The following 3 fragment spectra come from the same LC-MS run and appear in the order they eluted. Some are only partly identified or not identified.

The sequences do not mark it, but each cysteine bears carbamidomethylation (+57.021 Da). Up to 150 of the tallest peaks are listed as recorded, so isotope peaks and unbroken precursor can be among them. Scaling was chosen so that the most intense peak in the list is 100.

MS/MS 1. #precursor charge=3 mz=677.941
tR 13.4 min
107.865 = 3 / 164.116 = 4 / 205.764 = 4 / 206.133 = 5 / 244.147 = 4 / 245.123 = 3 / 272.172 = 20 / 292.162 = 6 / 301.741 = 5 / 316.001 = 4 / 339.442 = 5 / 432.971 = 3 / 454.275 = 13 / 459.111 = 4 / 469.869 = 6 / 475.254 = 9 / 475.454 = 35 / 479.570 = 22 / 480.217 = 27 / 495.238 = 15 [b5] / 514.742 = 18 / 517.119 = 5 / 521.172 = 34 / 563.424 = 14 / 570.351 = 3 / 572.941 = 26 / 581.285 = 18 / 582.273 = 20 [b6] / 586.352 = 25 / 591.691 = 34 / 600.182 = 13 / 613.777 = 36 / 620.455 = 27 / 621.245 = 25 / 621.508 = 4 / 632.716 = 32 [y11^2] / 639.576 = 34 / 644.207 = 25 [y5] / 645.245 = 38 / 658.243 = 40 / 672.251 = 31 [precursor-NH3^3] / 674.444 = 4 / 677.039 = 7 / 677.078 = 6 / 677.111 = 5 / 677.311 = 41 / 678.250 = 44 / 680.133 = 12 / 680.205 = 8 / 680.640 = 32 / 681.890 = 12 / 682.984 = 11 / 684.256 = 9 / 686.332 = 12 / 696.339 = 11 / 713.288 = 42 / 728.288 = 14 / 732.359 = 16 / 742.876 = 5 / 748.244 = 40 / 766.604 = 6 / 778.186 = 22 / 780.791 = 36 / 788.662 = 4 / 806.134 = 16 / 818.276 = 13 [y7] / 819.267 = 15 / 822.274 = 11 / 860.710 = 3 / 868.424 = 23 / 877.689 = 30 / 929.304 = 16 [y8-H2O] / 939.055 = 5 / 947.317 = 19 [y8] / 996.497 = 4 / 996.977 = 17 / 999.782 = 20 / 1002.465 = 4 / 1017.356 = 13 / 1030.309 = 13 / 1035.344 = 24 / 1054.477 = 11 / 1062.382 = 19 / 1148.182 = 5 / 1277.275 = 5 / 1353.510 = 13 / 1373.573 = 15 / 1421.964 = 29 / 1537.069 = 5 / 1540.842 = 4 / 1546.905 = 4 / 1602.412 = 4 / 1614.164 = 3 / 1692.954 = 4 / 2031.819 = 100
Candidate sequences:
- RGGHSSVSTESESSS(ph)FHSS, 50%
- RGGHSSVSTESESSSFHS(ph)S, 30%
- RGGHSSVSTESESS(ph)SFHSS, 5%
These differ only in where the modification sits.
Organism: Homo sapiens | Precursor neutral mass: 2030.801 Da

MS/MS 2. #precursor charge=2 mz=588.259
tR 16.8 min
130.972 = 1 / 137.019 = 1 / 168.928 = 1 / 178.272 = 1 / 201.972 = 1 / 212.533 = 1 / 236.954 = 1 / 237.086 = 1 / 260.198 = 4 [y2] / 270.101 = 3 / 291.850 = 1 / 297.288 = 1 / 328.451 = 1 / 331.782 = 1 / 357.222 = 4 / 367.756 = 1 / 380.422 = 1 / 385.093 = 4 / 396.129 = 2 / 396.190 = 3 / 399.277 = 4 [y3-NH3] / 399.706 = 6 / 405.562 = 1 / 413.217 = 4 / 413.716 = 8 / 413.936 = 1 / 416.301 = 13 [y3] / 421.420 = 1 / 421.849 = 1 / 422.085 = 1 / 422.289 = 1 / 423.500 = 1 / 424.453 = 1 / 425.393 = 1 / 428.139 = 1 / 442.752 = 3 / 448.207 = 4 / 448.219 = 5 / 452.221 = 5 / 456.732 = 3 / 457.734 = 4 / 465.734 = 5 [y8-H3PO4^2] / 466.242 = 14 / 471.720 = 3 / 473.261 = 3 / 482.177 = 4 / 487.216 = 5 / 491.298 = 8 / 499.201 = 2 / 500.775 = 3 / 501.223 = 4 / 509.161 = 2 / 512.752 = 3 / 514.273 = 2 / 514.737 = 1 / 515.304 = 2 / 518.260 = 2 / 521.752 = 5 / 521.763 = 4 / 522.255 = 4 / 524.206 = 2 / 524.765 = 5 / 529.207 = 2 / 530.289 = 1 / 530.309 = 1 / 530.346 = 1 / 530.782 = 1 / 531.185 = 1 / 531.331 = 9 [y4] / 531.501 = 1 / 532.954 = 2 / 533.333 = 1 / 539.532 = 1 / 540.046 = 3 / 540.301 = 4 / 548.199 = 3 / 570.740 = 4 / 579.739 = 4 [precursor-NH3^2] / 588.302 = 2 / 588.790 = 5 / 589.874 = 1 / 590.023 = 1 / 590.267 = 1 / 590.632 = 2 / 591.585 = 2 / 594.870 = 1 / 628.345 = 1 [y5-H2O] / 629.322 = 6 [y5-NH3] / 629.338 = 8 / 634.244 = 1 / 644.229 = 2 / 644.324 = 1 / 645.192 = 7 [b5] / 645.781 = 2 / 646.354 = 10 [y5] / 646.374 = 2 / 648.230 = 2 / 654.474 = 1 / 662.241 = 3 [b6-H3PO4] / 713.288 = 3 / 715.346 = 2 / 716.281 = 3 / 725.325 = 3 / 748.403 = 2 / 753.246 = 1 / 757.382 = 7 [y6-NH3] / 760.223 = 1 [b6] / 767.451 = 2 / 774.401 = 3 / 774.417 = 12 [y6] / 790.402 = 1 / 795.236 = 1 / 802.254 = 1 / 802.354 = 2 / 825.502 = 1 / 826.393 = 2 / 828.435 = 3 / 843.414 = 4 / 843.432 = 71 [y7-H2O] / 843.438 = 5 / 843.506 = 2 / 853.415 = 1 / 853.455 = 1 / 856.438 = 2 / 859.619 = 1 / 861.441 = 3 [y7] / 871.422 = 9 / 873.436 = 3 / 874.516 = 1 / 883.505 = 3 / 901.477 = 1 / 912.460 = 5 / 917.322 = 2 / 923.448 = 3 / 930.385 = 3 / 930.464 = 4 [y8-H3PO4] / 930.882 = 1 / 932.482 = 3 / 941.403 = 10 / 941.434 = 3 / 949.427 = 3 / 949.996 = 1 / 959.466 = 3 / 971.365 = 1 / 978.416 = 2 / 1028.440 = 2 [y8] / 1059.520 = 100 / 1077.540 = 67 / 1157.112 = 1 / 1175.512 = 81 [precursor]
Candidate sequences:
- FS(ph)SQDDRLK, 55%
- FSS(ph)QDDRLK, 45%
These differ only in where the modification sits.
Organism: Homo sapiens | Precursor neutral mass: 1174.503 Da

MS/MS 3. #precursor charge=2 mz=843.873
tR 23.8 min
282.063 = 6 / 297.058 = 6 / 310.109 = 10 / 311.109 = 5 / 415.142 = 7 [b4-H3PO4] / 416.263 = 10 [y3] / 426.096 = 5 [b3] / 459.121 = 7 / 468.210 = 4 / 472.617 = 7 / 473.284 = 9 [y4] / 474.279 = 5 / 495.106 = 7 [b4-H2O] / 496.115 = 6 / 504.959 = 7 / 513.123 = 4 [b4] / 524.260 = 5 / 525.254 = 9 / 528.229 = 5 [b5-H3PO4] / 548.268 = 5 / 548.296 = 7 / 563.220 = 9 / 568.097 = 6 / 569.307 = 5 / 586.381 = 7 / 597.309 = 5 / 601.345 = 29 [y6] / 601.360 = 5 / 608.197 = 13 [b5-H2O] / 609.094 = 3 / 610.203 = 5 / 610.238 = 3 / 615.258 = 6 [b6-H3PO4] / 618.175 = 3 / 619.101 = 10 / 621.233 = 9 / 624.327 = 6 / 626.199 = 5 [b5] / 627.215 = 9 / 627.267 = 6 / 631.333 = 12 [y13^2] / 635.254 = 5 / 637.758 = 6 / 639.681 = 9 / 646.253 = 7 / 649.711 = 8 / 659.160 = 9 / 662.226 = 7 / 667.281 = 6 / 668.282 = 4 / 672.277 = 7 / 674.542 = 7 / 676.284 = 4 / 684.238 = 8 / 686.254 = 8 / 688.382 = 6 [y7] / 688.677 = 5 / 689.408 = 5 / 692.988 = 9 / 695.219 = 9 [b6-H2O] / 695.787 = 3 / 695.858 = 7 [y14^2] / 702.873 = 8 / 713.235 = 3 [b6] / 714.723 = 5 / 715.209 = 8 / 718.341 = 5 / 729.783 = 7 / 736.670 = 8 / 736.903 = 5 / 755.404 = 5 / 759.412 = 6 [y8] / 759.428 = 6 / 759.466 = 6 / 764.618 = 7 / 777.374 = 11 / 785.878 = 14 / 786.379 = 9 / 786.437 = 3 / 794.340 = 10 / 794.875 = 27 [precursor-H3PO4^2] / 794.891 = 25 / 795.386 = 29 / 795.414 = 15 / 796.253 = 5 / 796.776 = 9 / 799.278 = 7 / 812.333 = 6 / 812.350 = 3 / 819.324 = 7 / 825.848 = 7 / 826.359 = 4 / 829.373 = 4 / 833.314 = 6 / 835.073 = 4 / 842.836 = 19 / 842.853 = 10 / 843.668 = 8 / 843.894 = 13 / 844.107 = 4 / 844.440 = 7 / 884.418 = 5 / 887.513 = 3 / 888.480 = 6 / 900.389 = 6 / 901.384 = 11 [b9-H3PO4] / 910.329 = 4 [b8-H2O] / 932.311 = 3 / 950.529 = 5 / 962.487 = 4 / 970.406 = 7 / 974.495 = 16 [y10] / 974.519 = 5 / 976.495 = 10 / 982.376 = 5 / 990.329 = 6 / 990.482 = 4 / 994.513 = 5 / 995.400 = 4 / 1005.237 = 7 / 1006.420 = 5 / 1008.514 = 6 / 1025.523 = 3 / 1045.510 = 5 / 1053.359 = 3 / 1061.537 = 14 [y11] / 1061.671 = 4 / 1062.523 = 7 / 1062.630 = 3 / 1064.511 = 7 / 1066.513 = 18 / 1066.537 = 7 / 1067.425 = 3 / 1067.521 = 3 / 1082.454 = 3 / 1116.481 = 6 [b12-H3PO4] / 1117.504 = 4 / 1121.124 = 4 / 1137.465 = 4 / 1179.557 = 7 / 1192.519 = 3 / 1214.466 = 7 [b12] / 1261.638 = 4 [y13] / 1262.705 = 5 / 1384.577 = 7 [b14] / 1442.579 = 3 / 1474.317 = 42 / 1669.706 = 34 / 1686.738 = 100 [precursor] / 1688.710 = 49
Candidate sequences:
- S(ph)EESLSSQASGAGLQR, 95%
- SEES(ph)LSSQASGAGLQR, 5%
These differ only in where the modification sits.
PTMs: phosphorylation on S1 | Monoisotopic mass: 1685.7258 Da | Share of listed intensity explained: 27% | Organism: Homo sapiens | Precursor neutral mass: 1685.731 Da | Order taken from the database: S1-E2, S7-Q8, G11-A12, Q15-R16

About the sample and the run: Material from Homo sapiens was analysed. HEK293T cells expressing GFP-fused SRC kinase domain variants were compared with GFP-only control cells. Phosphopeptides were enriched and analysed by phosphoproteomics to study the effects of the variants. Experimental condition: strain: HEK293T; material: cell lysate; extract: TiO2 phosphopeptide enrichment; genotype: GFP only (control). Peptides were generated by digestion with trypsin.